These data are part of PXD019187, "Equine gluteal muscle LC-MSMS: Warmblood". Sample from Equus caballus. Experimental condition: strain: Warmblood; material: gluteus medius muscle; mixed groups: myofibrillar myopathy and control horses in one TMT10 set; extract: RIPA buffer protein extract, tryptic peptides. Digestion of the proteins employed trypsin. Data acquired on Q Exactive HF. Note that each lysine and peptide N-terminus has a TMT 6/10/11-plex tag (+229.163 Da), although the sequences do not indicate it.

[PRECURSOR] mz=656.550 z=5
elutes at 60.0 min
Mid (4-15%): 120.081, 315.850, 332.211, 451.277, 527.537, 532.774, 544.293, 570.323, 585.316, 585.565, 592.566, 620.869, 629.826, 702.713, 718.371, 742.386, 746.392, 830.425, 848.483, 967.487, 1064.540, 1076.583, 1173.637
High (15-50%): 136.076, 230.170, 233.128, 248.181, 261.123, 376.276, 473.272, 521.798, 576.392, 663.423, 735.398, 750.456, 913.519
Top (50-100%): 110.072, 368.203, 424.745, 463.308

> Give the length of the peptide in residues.
The peptide is 22 residues long.

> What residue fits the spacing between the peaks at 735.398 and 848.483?
The gap comes to 113.085. The residue that fits is leucine or isoleucine (L/I), residue mass 113.084.

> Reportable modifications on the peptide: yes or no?
Nope.

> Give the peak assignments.
110.07 = immonium H, 120.08 = immonium F, 136.08 = immonium Y, 230.17 = intact tag, 233.13 = internal-PY-CO, 261.12 = internal-PY, 368.20 = b4^2+, 376.28 = y1, 424.75 = b5^2+, 463.31 = y2, 473.27 = b6^2+, 521.80 = b7^2+, 570.32 = b8^2+, 576.39 = y3, 663.42 = y4, 702.71 = b14^3+, 718.37 = b4-NH3, 735.40 = b4, 746.39 = y15^3+, 750.46 = y5, 830.43 = internal-PMDEK, 848.48 = b5, 913.52 = y6, 967.49 = internal-PMDEKH, 1076.58 = y7, 1173.64 = y8

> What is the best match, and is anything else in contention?
RSFDIPPPPMDEKHPYYSSISK
Certainty: 99%
Not ruled out: none

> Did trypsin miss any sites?
The sequence shows 2: after R1 and K13.

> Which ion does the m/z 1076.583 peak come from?
The ion y7 accounts for m/z 1076.583: the last 7 residues (YYSSISK), charge 1+.

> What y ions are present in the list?
y1, y2, y3, y4, y5, y6, y7, y8 and y15.